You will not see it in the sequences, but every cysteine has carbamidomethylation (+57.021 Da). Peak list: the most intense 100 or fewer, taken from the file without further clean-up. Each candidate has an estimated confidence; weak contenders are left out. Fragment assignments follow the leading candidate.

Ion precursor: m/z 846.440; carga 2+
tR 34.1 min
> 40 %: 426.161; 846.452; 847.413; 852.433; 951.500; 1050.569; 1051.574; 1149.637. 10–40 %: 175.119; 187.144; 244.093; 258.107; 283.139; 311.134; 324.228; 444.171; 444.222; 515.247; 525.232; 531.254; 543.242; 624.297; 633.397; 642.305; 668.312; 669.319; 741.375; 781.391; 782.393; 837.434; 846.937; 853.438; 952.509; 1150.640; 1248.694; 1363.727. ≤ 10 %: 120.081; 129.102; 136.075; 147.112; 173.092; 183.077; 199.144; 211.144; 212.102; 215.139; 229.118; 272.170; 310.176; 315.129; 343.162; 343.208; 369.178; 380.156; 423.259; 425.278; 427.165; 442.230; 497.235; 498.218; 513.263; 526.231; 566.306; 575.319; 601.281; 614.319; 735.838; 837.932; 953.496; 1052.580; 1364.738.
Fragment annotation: 173.09: a2; 175.12: y1; 183.08: b2-H2O; 199.14: internal VV; 244.09: internal GAD; 258.11: b3; 311.13: b4-H2O; 315.13: internal AGAD; 343.16: internal GADV; 426.16: b5-H2O; 427.17: b5-H2O+i; 444.17: b5; 444.22: y4; 515.25: a6; 525.23: b6-H2O; 526.23: b6-H2O+i; 531.25: y5; 543.24: b6; 566.31: y11-H2O²⁺; 575.32: y11²⁺; 624.30: b7-H2O; 642.31: b7; 668.31: y6; 669.32: y6+i; 741.38: b8; 781.39: y7; 782.39: y7+i; 837.43: precursor-H2O²⁺; 837.93: precursor-H2O²⁺+i; 852.43: y8; 853.44: y8+i; 951.50: y9; 952.51: y9+i; 1050.57: y10; 1051.57: y10+i; 1052.58: y10+2i; 1149.64: y11; 1150.64: y11+i; 1248.69: y12; 1363.73: y13; 1364.74: y13+i
Possible identities:
  EAGADVVVVAIHSGPDR, probability 99%
Chemical formula: C72H118N22O25 | Bonds covered: 12 of 16 | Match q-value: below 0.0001 | Species: Myxococcus xanthus

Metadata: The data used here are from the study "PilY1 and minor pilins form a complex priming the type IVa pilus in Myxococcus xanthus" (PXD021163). The biological source of the sample is Myxococcus xanthus DK 1622. The protease used was trypsin. Spectrometer: Q Exactive.